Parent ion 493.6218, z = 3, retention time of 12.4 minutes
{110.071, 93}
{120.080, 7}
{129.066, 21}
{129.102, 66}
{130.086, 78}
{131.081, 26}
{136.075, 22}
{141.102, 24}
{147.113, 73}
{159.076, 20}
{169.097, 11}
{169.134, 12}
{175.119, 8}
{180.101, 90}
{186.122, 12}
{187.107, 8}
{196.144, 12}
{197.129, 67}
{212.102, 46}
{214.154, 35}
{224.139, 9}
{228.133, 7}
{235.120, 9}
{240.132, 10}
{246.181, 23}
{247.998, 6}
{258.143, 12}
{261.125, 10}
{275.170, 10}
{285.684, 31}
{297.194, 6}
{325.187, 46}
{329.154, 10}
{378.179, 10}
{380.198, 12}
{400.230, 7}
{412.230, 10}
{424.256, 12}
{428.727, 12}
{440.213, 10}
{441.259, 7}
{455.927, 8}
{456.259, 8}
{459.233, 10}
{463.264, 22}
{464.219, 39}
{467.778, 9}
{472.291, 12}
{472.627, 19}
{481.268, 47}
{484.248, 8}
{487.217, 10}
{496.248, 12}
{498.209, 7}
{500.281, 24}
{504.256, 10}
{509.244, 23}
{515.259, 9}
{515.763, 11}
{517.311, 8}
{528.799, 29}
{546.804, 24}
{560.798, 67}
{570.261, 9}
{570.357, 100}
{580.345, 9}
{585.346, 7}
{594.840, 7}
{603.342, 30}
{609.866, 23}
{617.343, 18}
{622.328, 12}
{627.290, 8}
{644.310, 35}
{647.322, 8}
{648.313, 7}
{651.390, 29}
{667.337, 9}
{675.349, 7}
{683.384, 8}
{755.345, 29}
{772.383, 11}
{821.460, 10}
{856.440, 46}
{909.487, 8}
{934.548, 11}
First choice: IM[Oxidation]K[Carbamidomethyl]VLNHPNIVK - probable
Monoisotopic mass: 1477.8439 Da; Matched intensity: 45%; Species: Homo sapiens; Order not fixed by the main ion series: N6-H7, P8-N9
Marked peaks:
110.071 → Imm-H
129.102 → y1-H2O
130.086 → y1-NH3
147.113 → y1
197.129 → b2-CH4SO
246.181 → y2
261.125 → b2
285.684 → y5 2+
325.187 → int(PNI)
424.256 → int(PNIV)
455.927 → y11 3+
456.259 → y11 3+ isotope
467.778 → y8 2+
472.291 → prec-CH4SO 3+
472.627 → prec-CH4SO 3+ isotope
517.311 → y9 2+
560.798 → b9 2+
570.357 → y5
609.866 → y10 2+
617.343 → b10 2+
651.390 → y11-CH4SO 2+
683.384 → y11 2+
821.460 → y7
909.487 → b7
934.548 → y8

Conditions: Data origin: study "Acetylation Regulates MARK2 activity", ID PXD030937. Origin (species): Homo sapiens. Sample details: strain: 293A; material: immunopurified MARK2 gel band from transfected cells; genotype: MARK2-K82R (kinase inactive) overexpression. Proteins were cut into peptides with trypsin. Instrument: Q Exactive HF, HCD.